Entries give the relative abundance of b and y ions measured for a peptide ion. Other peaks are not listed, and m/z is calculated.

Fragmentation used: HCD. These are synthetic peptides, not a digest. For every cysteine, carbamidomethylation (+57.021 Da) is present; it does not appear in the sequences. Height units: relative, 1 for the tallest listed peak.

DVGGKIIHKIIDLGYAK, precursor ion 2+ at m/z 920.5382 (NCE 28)
147.113 Th, 0.667 <y1+>
551.319 Th, 1.000 <y5+>
570.325 Th, 0.667 <b6+>
683.409 Th, 0.333 <b7+>
811.967 Th, 0.667 <b15++>
813.490 Th, 0.667 <y15++>
820.468 Th, 0.333 <b8+>
847.485 Th, 1.000 <b16++>
863.025 Th, 1.000 <y16++>
1157.668 Th, 0.333 <y10+>
1270.752 Th, 0.333 <y11+>

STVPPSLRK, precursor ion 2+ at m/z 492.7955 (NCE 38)
147.113 Th, 0.080 <y1+>
189.087 Th, 0.200 <b2+>
300.695 Th, 0.210 <y5++>
303.214 Th, 0.020 <y2+>
349.221 Th, 0.540 <y6++>
416.298 Th, 0.020 <y3+>
503.330 Th, 0.090 <y4+>
600.383 Th, 0.680 <y5+>
697.436 Th, 1.000 <y6+>
796.504 Th, 0.070 <y7+>

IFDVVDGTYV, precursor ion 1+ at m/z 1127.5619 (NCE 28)
261.160 Th, 0.140 <b2+>
281.150 Th, 0.130 <y2+>
376.187 Th, 1.000 <b3+>
475.255 Th, 0.720 <b4+>
554.246 Th, 0.040 <y5+>
574.324 Th, 0.220 <b5+>
653.314 Th, 0.130 <y6+>
689.350 Th, 0.160 <b6+>
746.372 Th, 0.060 <b7+>
847.420 Th, 0.130 <b8+>
1010.483 Th, 0.040 <b9+>

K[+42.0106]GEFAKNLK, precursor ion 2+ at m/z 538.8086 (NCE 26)
147.113 Th, 0.680 <y1+>
228.134 Th, 0.540 <b2+>
260.197 Th, 0.180 <y2+>
357.177 Th, 0.690 <b3+>
374.240 Th, 0.350 <y3+>
409.214 Th, 0.110 <b7++>
425.245 Th, 0.040 <y7++>
453.756 Th, 0.130 <y8++>
465.756 Th, 0.130 <b8++>
502.335 Th, 0.250 <y4+>
504.245 Th, 0.180 <b4+>
573.372 Th, 0.450 <y5+>
575.282 Th, 0.220 <b5+>
703.377 Th, 0.260 <b6+>
720.440 Th, 0.740 <y6+>
817.420 Th, 0.360 <b7+>
849.483 Th, 0.600 <y7+>
906.504 Th, 1.000 <y8+>
930.504 Th, 0.800 <b8+>

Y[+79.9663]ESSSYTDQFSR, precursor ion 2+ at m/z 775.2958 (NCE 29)
175.119 Th, 0.150 <y1+>
262.151 Th, 0.150 <y2+>
373.080 Th, 0.790 <b2+>
409.219 Th, 0.250 <y3+>
460.112 Th, 0.220 <b3+>
537.278 Th, 0.240 <y4+>
652.305 Th, 0.280 <y5+>
753.353 Th, 0.690 <y6+>
916.416 Th, 0.550 <y7+>
1003.448 Th, 0.660 <y8+>
1090.480 Th, 0.500 <y9+>
1177.512 Th, 1.000 <y10+>

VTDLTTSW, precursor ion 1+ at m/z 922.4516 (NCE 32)
201.123 Th, 0.440 <b2+>
205.097 Th, 0.220 <y1+>
292.129 Th, 0.450 <y2+>
316.150 Th, 1.000 <b3+>
393.177 Th, 0.070 <y3+>
429.234 Th, 0.230 <b4+>
530.282 Th, 0.170 <b5+>
631.330 Th, 0.040 <b6+>

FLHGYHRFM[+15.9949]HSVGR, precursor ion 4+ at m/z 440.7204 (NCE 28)
175.119 Th, 0.050 <y1+>
209.624 Th, 0.030 <y4++>
232.140 Th, 0.100 <y2+>
261.160 Th, 0.060 <b2+>
278.154 Th, 0.020 <y5++>
331.209 Th, 0.130 <y3+>
381.526 Th, 0.030 <y9+++>
398.219 Th, 0.100 <b3+>
418.241 Th, 0.190 <y4+>
448.214 Th, 0.030 <b10+++>
454.888 Th, 0.210 <y11+++>
456.235 Th, 0.030 <b7++>
500.574 Th, 1.000 <y12+++>
503.256 Th, 0.030 <y8++>
538.269 Th, 0.130 <y13+++>
571.785 Th, 0.060 <y9++>
603.287 Th, 0.030 <b9++>
653.317 Th, 0.050 <y10++>
671.817 Th, 0.020 <b10++>
681.828 Th, 0.180 <y11++>

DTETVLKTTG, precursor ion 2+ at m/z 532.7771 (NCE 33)
177.087 Th, 0.303 <y2+>
217.082 Th, 0.899 <b2+>
278.135 Th, 0.162 <y3+>
309.695 Th, 0.040 <y6++>
346.124 Th, 0.192 <b3+>
406.230 Th, 0.990 <y4+>
447.172 Th, 0.222 <b4+>
519.314 Th, 1.000 <y5+>
546.241 Th, 0.091 <b5+>
618.382 Th, 0.384 <y6+>
659.325 Th, 0.061 <b6+>
719.430 Th, 0.535 <y7+>
888.467 Th, 0.121 <b8+>

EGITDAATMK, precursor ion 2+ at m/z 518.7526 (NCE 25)
147.113 Th, 0.110 <y1+>
187.071 Th, 0.150 <b2+>
261.141 Th, 0.010 <y5++>
278.153 Th, 0.090 <y2+>
300.155 Th, 0.090 <b3+>
369.179 Th, 0.210 <y7++>
379.201 Th, 0.160 <y3+>
401.203 Th, 0.040 <b4+>
425.721 Th, 0.100 <y8++>
450.238 Th, 0.160 <y4+>
521.275 Th, 0.390 <y5+>
587.267 Th, 0.060 <b6+>
636.302 Th, 0.750 <y6+>
737.350 Th, 1.000 <y7+>
850.434 Th, 0.080 <y8+>
907.455 Th, 0.040 <y9+>

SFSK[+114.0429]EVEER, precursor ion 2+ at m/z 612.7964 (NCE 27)
175.119 Th, 0.120 <y1+>
235.108 Th, 0.290 <b2+>
304.162 Th, 0.160 <y2+>
322.140 Th, 0.070 <b3+>
433.204 Th, 0.300 <y3+>
452.230 Th, 0.160 <y6++>
495.746 Th, 1.000 <y7++>
532.273 Th, 0.270 <y4+>
564.278 Th, 0.050 <b4+>
569.280 Th, 0.230 <y8++>
661.315 Th, 0.560 <y5+>
693.320 Th, 0.090 <b5+>
792.389 Th, 0.090 <b6+>
903.453 Th, 0.310 <y6+>
921.431 Th, 0.050 <b7+>
990.485 Th, 0.720 <y7+>

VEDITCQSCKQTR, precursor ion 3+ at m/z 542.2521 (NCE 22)
229.118 Th, 0.200 <b2+>
344.145 Th, 0.050 <b3+>
457.229 Th, 0.010 <b4+>
534.240 Th, 0.040 <y8++>
584.763 Th, 0.190 <y9++>
641.306 Th, 0.110 <y10++>
698.819 Th, 1.000 <y11++>
763.340 Th, 0.290 <y12++>